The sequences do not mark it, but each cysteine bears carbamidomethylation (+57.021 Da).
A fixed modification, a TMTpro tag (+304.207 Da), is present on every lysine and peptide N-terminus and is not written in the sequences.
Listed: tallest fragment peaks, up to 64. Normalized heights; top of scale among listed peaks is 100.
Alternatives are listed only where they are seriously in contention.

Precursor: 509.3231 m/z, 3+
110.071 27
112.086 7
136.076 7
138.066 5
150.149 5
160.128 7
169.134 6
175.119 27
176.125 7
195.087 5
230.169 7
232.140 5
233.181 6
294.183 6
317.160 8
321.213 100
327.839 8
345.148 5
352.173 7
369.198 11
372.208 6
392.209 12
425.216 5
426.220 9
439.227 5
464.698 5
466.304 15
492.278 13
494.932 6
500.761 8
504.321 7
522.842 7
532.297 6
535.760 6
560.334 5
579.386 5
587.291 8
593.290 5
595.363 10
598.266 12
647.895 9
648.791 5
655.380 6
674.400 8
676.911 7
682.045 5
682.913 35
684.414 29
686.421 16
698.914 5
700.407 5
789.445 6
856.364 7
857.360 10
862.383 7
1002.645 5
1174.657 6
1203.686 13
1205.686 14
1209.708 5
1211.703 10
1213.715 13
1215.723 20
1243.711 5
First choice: KGHLIHGR
Estimated confidence: very strong
Molecular formula: C56[13C]14H118N18[15N]4O15; Monoisotopic mass: 1524.9498 Da; Precursor error: -1.5 ppm; Share of listed intensity explained: 19%; Cleavages seen: 6 of 7; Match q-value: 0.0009; Species: Homo sapiens; Residues whose order the peaks leave open: G2-H3
Peak labels: imm(H) (110.071) | y(1) (175.119) | b(3)(2+) (466.304) | y(3) (369.198) | y(5) (595.363) | imm(R-17) (112.086) | b(4)(2+) (522.842) | y(3)-17 (352.173) | y(7) (789.445) | y(2) (232.140) | b(5)(2+) (579.386)

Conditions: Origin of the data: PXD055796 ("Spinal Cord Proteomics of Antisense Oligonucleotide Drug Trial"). Species: Homo sapiens. Experimental condition: run type: fraction series; material: spinal cord tissue; extract: high-pH reversed-phase peptide fraction; fraction: 24. The peptides come from proteins digested with trypsin. These are HCD spectra acquired on Orbitrap Astral.